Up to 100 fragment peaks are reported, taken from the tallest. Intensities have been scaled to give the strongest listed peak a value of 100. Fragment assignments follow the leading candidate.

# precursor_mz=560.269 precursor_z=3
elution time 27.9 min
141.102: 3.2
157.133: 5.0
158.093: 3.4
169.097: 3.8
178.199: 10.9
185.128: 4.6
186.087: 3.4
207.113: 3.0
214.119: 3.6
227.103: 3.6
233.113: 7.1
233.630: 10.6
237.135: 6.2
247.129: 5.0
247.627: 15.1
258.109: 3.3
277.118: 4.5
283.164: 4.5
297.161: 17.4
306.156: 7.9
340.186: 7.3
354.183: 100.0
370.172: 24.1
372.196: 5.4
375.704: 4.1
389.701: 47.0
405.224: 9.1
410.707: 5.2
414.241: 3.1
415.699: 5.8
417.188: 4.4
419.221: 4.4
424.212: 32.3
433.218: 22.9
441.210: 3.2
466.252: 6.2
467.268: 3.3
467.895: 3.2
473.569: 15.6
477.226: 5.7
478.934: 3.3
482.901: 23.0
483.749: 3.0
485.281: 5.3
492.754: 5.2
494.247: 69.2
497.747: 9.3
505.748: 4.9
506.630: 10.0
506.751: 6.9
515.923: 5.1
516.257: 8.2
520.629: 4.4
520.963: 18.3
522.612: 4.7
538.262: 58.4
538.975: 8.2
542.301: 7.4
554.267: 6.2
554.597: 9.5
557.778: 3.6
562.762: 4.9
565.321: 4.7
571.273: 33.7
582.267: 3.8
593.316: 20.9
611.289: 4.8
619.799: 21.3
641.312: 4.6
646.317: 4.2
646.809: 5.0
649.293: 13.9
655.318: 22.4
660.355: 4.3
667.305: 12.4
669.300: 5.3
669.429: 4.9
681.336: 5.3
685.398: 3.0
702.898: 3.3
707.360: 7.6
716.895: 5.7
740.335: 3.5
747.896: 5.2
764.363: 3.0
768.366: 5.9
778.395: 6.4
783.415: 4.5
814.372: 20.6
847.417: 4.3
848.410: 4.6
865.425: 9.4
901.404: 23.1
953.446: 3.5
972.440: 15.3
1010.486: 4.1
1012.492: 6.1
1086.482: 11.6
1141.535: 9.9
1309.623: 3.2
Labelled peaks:
- 233.113: y2
- 370.172: y3
- 441.210: y4
- 538.262: y5
- 667.305: y6
- 814.372: y7
- 901.404: y8
- 972.440: y9
- 1086.482: y10
- 494.247: b4
- 247.627: b4 2+
- 593.316: b5
- 297.161: b5 2+
- 707.360: b6
- 354.183: b6 2+
- 778.395: b7
- 389.701: b7 2+
- 865.425: b8
- 433.218: b8 2+
- 1012.492: b9
- 506.751: b9 2+
- 1141.535: b10
- 571.273: b10 2+
- 619.799: b11 2+
- 1309.623: b12
- 655.318: b12 2+
- 649.293: y6-H2O
- 847.417: b8-H2O
- 424.212: b8-H2O 2+
- 497.747: b9-H2O 2+
- 562.762: b10-NH3 2+
- 611.289: b11-NH3 2+
- 646.317: b12-H2O 2+
- 646.809: b12-NH3 2+
- 466.252: a4
- 565.321: a5
- 554.267: parent-H2O 3+
- 554.597: parent-NH3 3+
- 141.102: internal PA-CO
- 158.093: internal NA-CO
- 169.097: internal PA
- 186.087: internal NA
- 214.119: internal VN
- 227.103: internal EP
- 237.135: internal HV
- 277.118: internal FE
- 306.156: internal PAH
- 405.224: internal PAHV
Best candidate: [+42.0106]-SRAHVNASFEPAHVD (high)
Chemical formula: C72H107N23O24
Monoisotopic mass: 1677.7859 Da
Explained intensity: 71%
Organism: Physcomitrium patens
Neutral mass: 1677.785 Da

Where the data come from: Sample origin: Physcomitrium patens. Sample details: material: gametophore; extract: endogenous peptides. The peptides were not produced by a protease digestion step. Spectra were recorded on Q Exactive HF using HCD fragmentation.